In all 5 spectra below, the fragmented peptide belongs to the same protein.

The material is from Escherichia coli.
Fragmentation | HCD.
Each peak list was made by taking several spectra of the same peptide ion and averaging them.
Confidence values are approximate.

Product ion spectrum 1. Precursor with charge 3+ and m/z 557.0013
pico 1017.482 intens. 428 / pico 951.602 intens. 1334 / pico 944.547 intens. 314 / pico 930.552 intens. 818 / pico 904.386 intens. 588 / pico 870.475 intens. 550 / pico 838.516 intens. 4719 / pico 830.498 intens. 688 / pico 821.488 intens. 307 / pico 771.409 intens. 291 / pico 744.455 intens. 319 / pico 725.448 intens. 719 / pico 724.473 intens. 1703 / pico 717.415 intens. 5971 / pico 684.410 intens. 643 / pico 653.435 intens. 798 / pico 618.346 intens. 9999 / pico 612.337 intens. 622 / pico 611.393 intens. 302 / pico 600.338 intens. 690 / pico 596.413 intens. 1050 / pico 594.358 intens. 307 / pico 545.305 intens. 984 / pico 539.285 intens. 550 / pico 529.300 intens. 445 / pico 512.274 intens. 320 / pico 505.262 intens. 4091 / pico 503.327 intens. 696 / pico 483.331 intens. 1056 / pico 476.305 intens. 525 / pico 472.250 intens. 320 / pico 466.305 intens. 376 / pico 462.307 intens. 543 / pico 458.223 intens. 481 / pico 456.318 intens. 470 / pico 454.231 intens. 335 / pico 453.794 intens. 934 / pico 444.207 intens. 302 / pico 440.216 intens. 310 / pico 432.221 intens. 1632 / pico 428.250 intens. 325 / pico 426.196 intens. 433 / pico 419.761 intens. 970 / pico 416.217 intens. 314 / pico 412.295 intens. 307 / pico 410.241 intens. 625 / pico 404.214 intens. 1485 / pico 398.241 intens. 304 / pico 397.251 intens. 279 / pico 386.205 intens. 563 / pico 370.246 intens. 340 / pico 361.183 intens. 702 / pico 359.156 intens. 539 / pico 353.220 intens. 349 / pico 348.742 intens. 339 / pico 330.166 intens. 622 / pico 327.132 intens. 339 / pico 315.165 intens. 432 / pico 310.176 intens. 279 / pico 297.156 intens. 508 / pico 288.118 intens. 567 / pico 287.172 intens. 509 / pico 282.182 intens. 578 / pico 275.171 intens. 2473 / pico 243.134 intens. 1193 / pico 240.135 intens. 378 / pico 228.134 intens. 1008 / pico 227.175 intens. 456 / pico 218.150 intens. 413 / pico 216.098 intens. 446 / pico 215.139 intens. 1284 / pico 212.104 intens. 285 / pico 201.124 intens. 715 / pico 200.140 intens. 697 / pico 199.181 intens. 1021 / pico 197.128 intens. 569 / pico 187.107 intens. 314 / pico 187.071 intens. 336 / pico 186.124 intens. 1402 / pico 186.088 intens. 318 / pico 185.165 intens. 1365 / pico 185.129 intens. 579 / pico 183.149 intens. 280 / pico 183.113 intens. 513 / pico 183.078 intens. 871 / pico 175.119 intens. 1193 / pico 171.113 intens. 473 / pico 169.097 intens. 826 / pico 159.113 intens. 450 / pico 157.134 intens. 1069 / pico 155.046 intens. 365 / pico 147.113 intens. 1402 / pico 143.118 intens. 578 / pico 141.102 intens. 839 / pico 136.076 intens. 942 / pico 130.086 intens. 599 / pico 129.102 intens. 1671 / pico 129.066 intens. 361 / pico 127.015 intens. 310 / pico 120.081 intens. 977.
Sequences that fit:
  LLK[Carboxymethyl]ALGANLVLTEGAK, probability 99%
Ions assigned: {"618.346": "y6+", "717.415": "y7+", "505.262": "y5+", "275.171": "y3+", "129.102": "y1-H2O+", "404.214": "y4+", "147.113": "y1+", "199.181": "a2+", "201.124": "y2-NH3+", "200.140": "y2-H2O+", "600.338": "y6-H2O+", "830.498": "y8+", "130.086": "y1-NH3+", "288.118": "int TEG", "386.205": "y4-H2O+", "359.156": "int TEGA", "227.175": "b2+", "218.150": "y2+", "466.305": "b4-H2O+", "428.250": "int K[Carboxymethyl]ALG", "944.547": "y9+", "821.488": "b8-H2O+", "398.241": "int ANLV"}

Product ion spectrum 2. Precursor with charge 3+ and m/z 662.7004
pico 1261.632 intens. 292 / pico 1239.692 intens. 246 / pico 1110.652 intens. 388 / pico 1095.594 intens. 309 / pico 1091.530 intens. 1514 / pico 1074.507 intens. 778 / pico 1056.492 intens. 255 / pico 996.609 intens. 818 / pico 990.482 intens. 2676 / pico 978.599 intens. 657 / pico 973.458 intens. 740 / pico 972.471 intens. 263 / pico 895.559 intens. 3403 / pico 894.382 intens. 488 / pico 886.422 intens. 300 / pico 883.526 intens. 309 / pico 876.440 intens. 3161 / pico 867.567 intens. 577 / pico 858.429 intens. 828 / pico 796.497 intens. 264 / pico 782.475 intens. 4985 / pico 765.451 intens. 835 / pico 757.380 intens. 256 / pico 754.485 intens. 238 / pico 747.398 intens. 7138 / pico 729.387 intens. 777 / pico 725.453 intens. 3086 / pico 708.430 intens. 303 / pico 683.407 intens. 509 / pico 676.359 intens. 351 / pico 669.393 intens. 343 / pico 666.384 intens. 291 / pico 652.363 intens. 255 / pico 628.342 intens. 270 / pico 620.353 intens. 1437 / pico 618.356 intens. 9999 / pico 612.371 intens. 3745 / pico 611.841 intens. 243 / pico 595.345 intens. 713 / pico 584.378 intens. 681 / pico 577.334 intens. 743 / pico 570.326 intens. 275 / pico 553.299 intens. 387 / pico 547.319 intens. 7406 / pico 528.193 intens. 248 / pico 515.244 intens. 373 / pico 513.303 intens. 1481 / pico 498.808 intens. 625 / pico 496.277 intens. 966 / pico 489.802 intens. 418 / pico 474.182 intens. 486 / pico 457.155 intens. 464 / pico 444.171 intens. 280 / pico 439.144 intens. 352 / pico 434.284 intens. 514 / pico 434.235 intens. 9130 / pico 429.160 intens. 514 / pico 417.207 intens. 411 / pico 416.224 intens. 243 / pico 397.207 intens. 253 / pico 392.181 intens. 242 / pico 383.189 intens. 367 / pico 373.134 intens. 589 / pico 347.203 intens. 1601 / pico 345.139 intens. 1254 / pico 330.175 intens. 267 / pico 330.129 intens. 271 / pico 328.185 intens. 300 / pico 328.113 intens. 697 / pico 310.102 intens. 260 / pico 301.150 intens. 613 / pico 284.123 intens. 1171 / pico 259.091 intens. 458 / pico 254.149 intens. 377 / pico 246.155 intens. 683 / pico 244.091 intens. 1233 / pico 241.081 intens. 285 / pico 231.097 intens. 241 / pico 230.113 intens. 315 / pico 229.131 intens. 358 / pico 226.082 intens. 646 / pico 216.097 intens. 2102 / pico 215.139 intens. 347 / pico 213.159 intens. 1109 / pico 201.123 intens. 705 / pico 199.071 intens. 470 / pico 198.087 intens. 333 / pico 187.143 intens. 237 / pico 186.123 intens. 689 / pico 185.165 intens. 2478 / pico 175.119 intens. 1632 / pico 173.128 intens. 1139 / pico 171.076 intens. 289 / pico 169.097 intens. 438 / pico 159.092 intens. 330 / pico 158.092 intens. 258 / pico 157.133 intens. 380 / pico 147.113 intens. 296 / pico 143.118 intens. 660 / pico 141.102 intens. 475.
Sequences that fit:
  LVDK[Carbamidomethyl]VIGITNEEAISTAR, probability 85%
  LVD[Carbamidomethyl]KVIGITNEEAISTAR, probability 10%
Ions assigned for the first candidate: {"618.356": "y6+", "434.235": "y4+", "547.319": "y5+", "747.398": "y7+", "782.475": "b7+", "612.371": "b5+", "895.559": "b8+", "876.440": "y8+", "725.453": "b6+", "990.482": "y9+", "185.165": "a2+", "216.097": "int TN", "175.119": "y1+", "347.203": "y3+", "1091.530": "y10+", "513.303": "b4+", "620.353": "b11++", "345.139": "int TNE", "244.091": "int NE", "173.128": "int IS-CO", "213.159": "b2+", "496.277": "b4-NH3+", "765.451": "b7-NH3+", "858.429": "y8-H2O+", "996.609": "b9+", "1074.507": "y10-NH3+", "729.387": "y7-H2O+", "973.458": "y9-NH3+", "595.345": "b5-NH3+", "201.123": "int IS", "246.155": "y2+", "584.378": "a5+", "978.599": "b9-H2O+", "226.082": "int NE-H2O", "498.808": "b9++", "301.150": "int DK[Carbamidomethyl]", "373.134": "int NEE", "867.567": "a8+", "474.182": "int TNEE", "259.091": "int EE", "489.802": "b9-H2O++", "417.207": "y4-NH3+", "1110.652": "b10+", "229.131": "y2-NH3+", "676.359": "b12-NH3++", "215.139": "int IT", "198.087": "int TN-H2O", "708.430": "b6-NH3+", "328.185": "b3+", "1261.632": "y12+", "241.081": "int EE-H2O", "444.171": "int NEEA", "330.129": "int EEA", "330.175": "y3-NH3+", "972.471": "y9-H2O+", "158.092": "y1-NH3+", "1239.692": "b11+", "416.224": "y4-H2O+", "611.841": "b11-NH3++", "231.097": "int EE-CO", "754.485": "a7+", "187.143": "int IT-CO"}

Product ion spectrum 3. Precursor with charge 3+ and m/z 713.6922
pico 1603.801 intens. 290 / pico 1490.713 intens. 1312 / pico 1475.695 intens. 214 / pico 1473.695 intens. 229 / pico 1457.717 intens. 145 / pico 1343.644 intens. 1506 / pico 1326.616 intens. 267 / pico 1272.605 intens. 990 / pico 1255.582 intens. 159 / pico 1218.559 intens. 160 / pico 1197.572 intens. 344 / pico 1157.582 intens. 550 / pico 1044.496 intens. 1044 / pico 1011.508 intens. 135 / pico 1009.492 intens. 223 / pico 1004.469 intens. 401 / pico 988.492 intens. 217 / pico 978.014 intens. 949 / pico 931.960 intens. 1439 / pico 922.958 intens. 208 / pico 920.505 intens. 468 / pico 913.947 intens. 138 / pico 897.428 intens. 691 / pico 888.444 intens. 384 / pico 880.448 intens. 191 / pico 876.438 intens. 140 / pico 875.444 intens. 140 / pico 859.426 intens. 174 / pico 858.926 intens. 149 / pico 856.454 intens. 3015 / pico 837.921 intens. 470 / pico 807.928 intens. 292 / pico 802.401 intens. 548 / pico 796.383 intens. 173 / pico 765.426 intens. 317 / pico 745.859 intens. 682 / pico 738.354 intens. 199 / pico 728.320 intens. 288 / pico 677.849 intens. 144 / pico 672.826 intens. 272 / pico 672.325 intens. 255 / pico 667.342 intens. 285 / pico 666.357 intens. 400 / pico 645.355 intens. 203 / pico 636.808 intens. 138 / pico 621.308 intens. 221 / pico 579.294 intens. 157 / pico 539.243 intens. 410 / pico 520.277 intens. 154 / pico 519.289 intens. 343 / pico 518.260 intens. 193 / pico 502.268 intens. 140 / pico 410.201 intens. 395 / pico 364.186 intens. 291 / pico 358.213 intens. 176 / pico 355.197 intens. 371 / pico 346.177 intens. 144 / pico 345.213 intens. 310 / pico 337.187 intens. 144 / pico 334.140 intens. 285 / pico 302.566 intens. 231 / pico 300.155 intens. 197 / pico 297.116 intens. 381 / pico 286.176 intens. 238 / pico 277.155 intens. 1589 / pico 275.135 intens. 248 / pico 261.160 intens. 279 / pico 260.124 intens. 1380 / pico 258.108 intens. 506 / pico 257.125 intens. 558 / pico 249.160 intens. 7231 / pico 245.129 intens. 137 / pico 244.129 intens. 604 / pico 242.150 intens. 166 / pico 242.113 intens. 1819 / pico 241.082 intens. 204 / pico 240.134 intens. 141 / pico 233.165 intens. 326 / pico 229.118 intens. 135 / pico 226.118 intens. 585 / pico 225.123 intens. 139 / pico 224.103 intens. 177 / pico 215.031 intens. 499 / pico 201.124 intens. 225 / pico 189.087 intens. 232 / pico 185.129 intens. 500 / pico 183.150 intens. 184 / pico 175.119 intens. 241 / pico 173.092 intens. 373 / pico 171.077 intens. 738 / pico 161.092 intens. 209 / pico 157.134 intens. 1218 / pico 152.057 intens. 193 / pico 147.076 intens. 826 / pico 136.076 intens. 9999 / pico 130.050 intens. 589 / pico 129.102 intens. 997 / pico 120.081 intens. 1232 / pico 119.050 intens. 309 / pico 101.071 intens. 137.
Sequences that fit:
  YLSTALFADLFTEKELQQ and a sodium ion in place of a proton (+21.982 Da), position not fixed by the fragments, probability 99%
Ions assigned: {"136.076": "Imm-Y", "249.160": "a2+", "242.113": "int STA-H2O", "277.155": "b2+", "931.960": "y16++", "260.124": "int STA", "1490.713": "y12+", "120.081": "Imm-F", "157.134": "int AL-CO", "1044.496": "y8+", "1272.605": "y10+", "147.076": "y1+", "171.077": "int ST-H2O", "897.428": "y7+", "745.859": "y12++", "130.050": "y1-NH3+", "257.125": "y2-H2O+", "1157.582": "y9+", "802.401": "y13++", "258.108": "y2-NH3+", "185.129": "int AL", "837.921": "y14++", "539.243": "y4+", "888.444": "y15++", "173.092": "int TA", "233.165": "int LF-CO", "364.186": "b3+", "1603.801": "y13+", "667.342": "y5+", "334.140": "int FAD", "261.160": "int LF", "672.826": "y11++ M+1", "1326.616": "y11-NH3+", "672.325": "y11++", "275.135": "y2+", "286.176": "int TAL", "189.087": "int ST", "1473.695": "y12-NH3+", "201.124": "int LS", "161.092": "int ST-CO", "922.958": "y16-H2O++", "300.155": "int ADL", "518.260": "b5-H2O+", "796.383": "y6+", "242.150": "int LQ", "1255.582": "y10-NH3+", "579.294": "y9++", "346.177": "b3-H2O+", "636.808": "y10++", "101.071": "Imm-Q", "229.118": "int DL"}

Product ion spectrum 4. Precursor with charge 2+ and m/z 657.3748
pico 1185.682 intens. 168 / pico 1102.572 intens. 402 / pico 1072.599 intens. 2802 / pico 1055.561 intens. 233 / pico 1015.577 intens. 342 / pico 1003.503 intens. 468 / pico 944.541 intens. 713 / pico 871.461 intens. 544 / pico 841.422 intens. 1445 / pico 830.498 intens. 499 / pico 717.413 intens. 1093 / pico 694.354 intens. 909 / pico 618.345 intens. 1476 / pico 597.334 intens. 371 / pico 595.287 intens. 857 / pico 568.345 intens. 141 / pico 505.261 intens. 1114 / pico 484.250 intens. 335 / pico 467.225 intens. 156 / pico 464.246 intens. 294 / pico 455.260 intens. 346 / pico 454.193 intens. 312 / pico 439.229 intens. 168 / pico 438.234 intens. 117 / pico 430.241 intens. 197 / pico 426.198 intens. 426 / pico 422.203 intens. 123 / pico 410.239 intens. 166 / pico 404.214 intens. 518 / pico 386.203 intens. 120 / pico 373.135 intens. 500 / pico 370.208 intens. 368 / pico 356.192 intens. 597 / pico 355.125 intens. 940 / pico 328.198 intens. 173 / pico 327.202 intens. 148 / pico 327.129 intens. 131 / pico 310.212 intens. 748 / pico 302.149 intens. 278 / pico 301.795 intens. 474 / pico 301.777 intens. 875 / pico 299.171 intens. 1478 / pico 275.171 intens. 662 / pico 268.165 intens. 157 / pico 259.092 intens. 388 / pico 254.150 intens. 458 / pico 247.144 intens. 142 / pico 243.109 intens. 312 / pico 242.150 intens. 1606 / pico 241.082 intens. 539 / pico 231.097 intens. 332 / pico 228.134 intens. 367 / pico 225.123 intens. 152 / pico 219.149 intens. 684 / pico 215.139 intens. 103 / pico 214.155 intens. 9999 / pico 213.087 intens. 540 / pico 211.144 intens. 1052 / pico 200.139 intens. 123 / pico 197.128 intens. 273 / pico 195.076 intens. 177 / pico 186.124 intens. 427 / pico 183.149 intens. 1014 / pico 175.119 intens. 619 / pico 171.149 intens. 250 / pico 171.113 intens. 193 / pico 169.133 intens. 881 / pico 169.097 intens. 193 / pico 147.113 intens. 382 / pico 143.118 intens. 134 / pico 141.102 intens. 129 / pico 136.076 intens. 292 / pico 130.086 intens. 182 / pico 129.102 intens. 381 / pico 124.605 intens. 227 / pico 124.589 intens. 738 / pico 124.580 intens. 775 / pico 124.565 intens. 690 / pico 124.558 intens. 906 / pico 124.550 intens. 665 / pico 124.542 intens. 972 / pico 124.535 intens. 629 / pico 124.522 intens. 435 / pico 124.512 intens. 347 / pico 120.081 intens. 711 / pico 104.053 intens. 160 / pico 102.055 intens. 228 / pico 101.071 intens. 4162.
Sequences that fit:
  [Carbamidomethyl]-ALGANLVLTEGAK, probability 99%
Ions assigned: {"214.155": "a2+", "101.071": "a1+", "1072.599": "y11+", "242.150": "b2+", "299.171": "b3+", "618.345": "y6+", "505.261": "y5+", "717.413": "y7+", "944.541": "y9+", "275.171": "y3+", "356.192": "int LGAN", "213.087": "int TE-H2O", "404.214": "y4+", "830.498": "y8+", "147.113": "y1+", "129.102": "y1-H2O+", "597.334": "b6+", "370.208": "b4+", "228.134": "int NL", "1015.577": "y10+", "484.250": "b5+", "231.097": "int TE", "243.109": "int GAN", "197.128": "int LT-H2O", "102.055": "Imm-E", "171.113": "int LG", "130.086": "y1-NH3+", "1185.682": "y12+", "467.225": "b5-NH3+", "327.202": "int NLV", "143.118": "int LG-CO", "200.139": "y2-H2O+", "386.203": "y4-H2O+", "215.139": "int LT"}

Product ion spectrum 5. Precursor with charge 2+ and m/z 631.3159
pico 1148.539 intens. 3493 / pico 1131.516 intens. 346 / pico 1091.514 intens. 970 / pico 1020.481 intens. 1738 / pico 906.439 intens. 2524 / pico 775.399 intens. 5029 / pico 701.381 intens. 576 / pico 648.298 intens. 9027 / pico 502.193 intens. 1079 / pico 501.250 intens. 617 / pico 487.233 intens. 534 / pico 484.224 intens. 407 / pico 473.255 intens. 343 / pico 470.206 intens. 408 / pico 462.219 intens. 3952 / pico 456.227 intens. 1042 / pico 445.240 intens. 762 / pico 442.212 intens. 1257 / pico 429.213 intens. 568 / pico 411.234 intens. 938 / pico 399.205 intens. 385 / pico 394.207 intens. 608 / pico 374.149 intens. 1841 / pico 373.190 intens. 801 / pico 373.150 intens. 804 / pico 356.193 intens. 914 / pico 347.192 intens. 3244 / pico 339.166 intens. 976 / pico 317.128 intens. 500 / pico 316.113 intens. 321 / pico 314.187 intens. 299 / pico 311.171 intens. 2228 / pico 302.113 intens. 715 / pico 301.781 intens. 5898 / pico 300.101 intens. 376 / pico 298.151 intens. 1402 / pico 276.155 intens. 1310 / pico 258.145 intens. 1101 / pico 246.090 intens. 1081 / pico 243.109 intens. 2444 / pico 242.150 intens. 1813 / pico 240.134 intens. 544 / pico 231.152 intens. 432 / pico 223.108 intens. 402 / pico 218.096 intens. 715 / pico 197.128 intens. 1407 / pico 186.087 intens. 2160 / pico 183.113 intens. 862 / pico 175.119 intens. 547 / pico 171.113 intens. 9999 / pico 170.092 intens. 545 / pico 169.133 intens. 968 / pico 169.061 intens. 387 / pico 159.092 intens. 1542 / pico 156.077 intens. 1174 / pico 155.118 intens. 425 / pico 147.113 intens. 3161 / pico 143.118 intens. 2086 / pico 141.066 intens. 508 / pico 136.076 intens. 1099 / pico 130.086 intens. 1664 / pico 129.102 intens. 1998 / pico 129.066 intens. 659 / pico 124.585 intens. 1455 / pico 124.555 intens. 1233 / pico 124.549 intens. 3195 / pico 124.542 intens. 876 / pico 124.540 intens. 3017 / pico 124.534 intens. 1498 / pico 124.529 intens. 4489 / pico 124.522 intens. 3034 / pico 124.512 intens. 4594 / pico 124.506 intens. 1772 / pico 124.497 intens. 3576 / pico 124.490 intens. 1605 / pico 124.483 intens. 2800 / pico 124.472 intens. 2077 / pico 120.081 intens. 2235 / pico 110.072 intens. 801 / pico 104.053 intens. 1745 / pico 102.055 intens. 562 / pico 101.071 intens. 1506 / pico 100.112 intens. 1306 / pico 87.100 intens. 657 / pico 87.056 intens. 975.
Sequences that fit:
  IGANMI[Methyl]WDAEK, probability 99%
Ions assigned: {"171.113": "b2+", "648.298": "y5+", "775.399": "y6+", "462.219": "y4+", "1148.539": "y10+", "347.192": "y3+", "147.113": "y1+", "906.439": "y7+", "243.109": "int GAN", "186.087": "int AN", "143.118": "a2+", "129.102": "y1-H2O+", "374.149": "int GANM", "242.150": "b3+", "104.053": "Imm-M", "1020.481": "y8+", "130.086": "y1-NH3+", "159.092": "Imm-W", "101.071": "int GA-CO", "276.155": "y2+", "258.145": "y2-H2O+", "246.090": "int NM", "502.193": "int WDAE", "339.166": "b4-NH3+", "87.056": "Imm-N", "1091.514": "y9+", "356.193": "b4+", "373.150": "int WDA", "373.190": "int NMI[Methyl]", "218.096": "int NM-CO", "302.113": "int WD", "129.066": "int GA", "429.213": "int I[Methyl]WD", "102.055": "Imm-E", "487.233": "b5+", "317.128": "int ANM", "470.206": "b5-NH3+", "1131.516": "y10-NH3+", "316.113": "int DAE", "314.187": "int I[Methyl]W"}

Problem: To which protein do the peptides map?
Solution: Cysteine synthase A (cysK, P0ABK5).

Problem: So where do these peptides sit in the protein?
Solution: IGANMIWDAEK (45-55), LLKALGANLVLTEGAK (103-118), ALGANLVLTEGAK (106-118), LVDKVIGITNEEAISTAR (243-260), YLSTALFADLFTEKELQQ (306-323).

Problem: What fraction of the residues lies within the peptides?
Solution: 63 of the 323 residues, or 20%.